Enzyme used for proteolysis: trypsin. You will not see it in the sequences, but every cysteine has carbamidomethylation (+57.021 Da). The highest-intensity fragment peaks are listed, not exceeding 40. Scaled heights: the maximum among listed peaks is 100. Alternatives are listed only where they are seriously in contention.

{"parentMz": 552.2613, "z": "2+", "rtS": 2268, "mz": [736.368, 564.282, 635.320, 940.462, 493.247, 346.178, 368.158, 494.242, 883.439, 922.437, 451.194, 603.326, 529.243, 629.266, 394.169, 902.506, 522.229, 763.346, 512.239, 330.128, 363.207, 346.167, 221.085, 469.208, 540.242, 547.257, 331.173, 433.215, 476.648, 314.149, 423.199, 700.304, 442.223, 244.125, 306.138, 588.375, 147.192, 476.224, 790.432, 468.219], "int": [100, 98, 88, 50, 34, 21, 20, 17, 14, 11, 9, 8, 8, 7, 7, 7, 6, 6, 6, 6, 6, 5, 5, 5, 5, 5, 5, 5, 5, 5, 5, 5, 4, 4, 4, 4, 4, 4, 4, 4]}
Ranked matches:
#1 YGFTAAFGGGR (near certain, 99%)
Modified residues: none
Elemental formula: C51H70N14O14
Theoretical neutral mass: 1102.5196 Da
Precursor error: -10.5 ppm
Matched intensity: 79%
Backbone bonds with an ion: 7 of 10
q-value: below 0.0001
Order not shown by the fragments: G8-R11
Interpreted peaks: y8+ 736.37, y6+ 564.28, y7+ 635.32, y10+ 940.46, y5+ 493.25, y4+ 346.18, b3+ 368.16, y9+ 883.44, y10-H2O+ 922.44, b4-H2O+ 451.19, b5-H2O+ 522.23, b4+ 469.21, b5+ 540.24, y6-NH3+ 547.26, y9-H2O++ 433.22, y9++ 442.22, internal-TAA 244.13, y5-NH3+ 476.22